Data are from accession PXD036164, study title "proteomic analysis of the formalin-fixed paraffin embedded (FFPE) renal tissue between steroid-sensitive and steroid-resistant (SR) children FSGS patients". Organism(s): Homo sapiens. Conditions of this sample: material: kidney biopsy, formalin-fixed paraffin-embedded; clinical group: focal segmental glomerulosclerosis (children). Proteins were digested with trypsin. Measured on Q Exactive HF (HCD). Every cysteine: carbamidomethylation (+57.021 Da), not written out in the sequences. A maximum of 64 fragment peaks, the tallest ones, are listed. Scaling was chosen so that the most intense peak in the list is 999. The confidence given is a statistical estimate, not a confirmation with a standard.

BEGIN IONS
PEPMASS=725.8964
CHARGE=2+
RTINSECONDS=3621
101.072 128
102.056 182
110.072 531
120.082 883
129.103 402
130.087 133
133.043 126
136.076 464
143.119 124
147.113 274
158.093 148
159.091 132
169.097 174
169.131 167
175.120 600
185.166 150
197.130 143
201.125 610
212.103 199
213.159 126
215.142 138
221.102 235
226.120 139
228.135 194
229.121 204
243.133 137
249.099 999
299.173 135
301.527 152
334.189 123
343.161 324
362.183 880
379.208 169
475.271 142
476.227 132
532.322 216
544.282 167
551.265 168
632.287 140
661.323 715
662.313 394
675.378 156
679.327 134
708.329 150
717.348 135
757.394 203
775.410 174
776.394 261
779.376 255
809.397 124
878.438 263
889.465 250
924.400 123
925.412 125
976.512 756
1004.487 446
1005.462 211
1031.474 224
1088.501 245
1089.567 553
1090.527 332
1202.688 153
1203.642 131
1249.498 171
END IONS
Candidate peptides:
  [Gln->pyro-Glu]-QHLLSIDEPLFR (almost certain, 99%)
PTMs: cyclisation to pyroglutamate on the N-terminus; Molecular formula: C67H103N17O19; Mass error: +11.5 ppm; Matched intensity: 40%; Bonds covered: 7 of 11; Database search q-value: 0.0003; Order taken from the database: Q1-H2, D7-E8, P9-F11
Fragment matches:
- Q immonium, 101.072
- E immonium, 102.056
- H immonium, 110.072
- F immonium, 120.082
- y1-NH3, 158.093
- y1, 175.120
- a2, 221.102
- b2, 249.099
- a3, 334.189
- b3, 362.183
- b4, 475.271
- y4, 532.322
- b5-H2O, 544.282
- b6, 675.378
- y6, 776.394
- y7, 889.465
- y8, 976.512
- y10, 1202.688
Likely interfering peptide: DLGGIVLANACGPCIGQWDR (3+, m/z 724.69): b4 343.161, y3 476.227, y8 1031.474, y9 1088.501